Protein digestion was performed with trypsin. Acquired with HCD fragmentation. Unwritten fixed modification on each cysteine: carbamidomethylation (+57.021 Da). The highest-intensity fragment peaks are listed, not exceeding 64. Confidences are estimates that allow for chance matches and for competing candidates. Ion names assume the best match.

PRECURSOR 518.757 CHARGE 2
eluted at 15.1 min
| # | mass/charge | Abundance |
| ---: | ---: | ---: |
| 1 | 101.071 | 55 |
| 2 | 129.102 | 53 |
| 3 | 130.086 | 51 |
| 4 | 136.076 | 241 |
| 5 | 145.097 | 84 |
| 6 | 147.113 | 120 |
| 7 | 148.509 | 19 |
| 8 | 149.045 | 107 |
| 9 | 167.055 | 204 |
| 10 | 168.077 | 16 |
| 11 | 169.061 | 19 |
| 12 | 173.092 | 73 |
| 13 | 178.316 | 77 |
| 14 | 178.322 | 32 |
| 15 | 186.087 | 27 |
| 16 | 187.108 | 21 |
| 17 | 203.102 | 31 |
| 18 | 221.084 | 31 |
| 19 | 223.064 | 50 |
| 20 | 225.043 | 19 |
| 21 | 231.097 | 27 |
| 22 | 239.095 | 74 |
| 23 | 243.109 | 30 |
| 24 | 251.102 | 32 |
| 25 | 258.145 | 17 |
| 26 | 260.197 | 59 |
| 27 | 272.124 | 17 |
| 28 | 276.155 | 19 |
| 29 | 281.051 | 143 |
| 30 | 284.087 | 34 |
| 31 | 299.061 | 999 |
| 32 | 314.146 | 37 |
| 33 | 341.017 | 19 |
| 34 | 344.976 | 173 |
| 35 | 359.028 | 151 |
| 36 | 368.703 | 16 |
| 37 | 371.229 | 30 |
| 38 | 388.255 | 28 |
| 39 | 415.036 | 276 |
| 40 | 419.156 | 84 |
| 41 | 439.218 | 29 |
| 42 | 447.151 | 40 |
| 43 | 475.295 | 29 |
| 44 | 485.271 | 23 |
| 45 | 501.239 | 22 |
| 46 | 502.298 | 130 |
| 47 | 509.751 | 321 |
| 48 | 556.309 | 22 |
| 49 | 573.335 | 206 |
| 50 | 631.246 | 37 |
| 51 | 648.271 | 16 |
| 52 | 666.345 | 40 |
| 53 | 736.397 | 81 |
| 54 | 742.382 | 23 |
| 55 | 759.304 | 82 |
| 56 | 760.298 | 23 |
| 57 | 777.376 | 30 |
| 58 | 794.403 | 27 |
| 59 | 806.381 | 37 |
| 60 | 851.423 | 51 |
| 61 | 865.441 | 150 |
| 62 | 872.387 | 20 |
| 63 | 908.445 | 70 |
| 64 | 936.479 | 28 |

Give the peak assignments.
101.071 a1; 129.102 y1-H2O; 130.086 y1-NH3; 136.076 Y immonium; 147.113 y1; 168.077 b2-H2O; 169.061 b2-NH3; 186.087 b2; 260.197 y2; 284.087 b3-NH3; 314.146 internal ANQ; 368.703 y6 2+; 371.229 y3-NH3; 388.255 y3; 447.151 b4-NH3; 485.271 y4-NH3; 502.298 y4; 509.751 prec-H2O 2+; 556.309 y5-NH3; 573.335 y5; 631.246 b6-H2O; 736.397 y6; 759.304 b7-H2O; 851.423 y7; 872.387 b8-H2O; 908.445 y8

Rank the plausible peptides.
QGDYANQIK - high

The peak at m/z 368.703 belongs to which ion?
At m/z 368.703: y6 2+, corresponding to the last 6 residues (YANQIK), charge 2+.

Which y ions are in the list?
y1, y2, y3, y4, y5, y6, y7 and y8.